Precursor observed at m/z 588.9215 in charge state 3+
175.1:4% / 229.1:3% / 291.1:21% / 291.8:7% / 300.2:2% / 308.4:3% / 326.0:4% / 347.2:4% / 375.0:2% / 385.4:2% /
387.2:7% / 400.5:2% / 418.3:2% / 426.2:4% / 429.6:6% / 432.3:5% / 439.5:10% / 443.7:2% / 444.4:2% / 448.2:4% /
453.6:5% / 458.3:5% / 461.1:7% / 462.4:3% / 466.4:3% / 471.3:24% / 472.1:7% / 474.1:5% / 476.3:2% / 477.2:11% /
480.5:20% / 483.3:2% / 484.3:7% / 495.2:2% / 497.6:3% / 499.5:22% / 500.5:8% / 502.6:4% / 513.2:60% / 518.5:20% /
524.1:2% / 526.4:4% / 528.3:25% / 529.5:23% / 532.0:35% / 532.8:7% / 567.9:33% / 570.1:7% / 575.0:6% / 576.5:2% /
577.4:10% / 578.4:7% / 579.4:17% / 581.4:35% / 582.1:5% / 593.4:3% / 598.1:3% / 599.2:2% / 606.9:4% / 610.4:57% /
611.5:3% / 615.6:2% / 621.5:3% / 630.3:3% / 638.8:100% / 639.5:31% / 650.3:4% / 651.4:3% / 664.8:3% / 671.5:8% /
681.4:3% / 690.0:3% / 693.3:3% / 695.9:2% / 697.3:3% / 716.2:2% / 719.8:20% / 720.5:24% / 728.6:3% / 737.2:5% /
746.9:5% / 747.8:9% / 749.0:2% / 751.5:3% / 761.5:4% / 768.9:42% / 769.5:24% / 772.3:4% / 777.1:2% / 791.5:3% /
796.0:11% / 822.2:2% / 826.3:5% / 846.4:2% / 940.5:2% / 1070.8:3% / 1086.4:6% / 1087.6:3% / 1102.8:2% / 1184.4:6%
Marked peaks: y1 +R (175.1), y3 +PD (387.2), y4 +P (484.3), y5 +P (581.4), y5²⁺ (291.1), y10²⁺ (610.4), y11²⁺ +G (638.8), y12²⁺ +Y (720.5), y13²⁺ +P (768.9), y13³⁺ (513.2), y14³⁺ +G (532.0), b4 (229.1), b12 (1184.4), b16²⁺ (796.0), y6-H3PO4 (650.3), y8-H3PO4²⁺ (439.5), y13-H3PO4²⁺ (719.8), b6-H2O (471.3), b7-H2O (528.3), b12-H3PO4 (1086.4), b16-H3PO4²⁺ (746.9), y12³⁺ or y13-H3PO4³⁺ (480.5), b6-H2O+i (472.1)
Hits: {"GGGGPYGPM(+15.99)RAS(+79.97)PPPDR": "near certain"}
Calculated mass: 1763.7451 Da; Mass error: -1.4 ppm; Explained intensity: 55%; Bond coverage: 9 of 16; Residues the ladder does not order: P8-S12, P15-D16

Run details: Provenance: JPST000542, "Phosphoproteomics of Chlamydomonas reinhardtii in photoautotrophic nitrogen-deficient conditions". Digested with trypsin. Spectra were acquired on LTQ Orbitrap. Fragment masses are of low resolution, good to about 0.5 m/z.